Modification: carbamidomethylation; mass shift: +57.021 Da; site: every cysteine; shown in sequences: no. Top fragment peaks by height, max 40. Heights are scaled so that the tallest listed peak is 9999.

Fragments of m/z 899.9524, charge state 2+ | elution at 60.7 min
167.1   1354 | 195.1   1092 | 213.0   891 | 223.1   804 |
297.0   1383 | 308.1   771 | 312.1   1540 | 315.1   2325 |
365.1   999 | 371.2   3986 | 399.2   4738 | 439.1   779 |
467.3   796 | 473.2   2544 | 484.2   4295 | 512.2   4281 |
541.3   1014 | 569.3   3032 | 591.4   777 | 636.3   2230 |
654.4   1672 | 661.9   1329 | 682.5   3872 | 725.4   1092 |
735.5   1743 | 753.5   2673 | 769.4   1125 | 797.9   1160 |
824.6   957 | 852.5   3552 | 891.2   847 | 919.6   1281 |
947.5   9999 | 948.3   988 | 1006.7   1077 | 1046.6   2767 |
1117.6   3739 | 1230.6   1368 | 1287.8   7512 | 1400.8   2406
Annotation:
y2 +CK[Label:13C(6)15N(2)] 315.1
y4 +SA 473.2
y5 +Y 636.3
y8 +PDV 947.5
y9 +V 1046.6
y10 +A 1117.6
y11 +I 1230.6
y12 +G 1287.8
y13 +I 1400.8
y14^2 +H 769.4
y15^2 +G 797.9
b4 399.2
b5 +I 512.2
b6 +G 569.3
b7 +I 682.5
b8 +A 753.5
b9 +V 852.5
a4 371.2
a5 484.2
a6 541.3
a7 654.4
y6 or b8-H2O 735.5
p-H2O^2 891.2
Proposed peptide: GFGHIGIAVPDVYSACK[Label:13C(6)15N(2)]
ID confidence: 99%
Could also be: nothing close
Molecular formula: C75[13C]6H123N19[15N]2O23S | Calculated monoisotopic mass: 1797.8963 Da | Precursor error: -3.4 ppm | Species: Homo sapiens | Neutral mass: 1797.890 Da

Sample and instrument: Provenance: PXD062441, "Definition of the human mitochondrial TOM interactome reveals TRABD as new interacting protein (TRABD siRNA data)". Organism of origin: Homo sapiens. Sample conditions: strain: HEK293 Flp-In T-REx; material: whole cell lysate; medium: SILAC DMEM high glucose with 10% dialyzed FBS; time: 72 h after siRNA transfection; silac mix: TRABD siRNA versus non-targeting siRNA. Enzyme used for proteolysis: trypsin. Tandem mass spectra were obtained on Orbitrap Ascend by means of HCD fragmentation. Expect fragment mass errors of up to 0.5 m/z.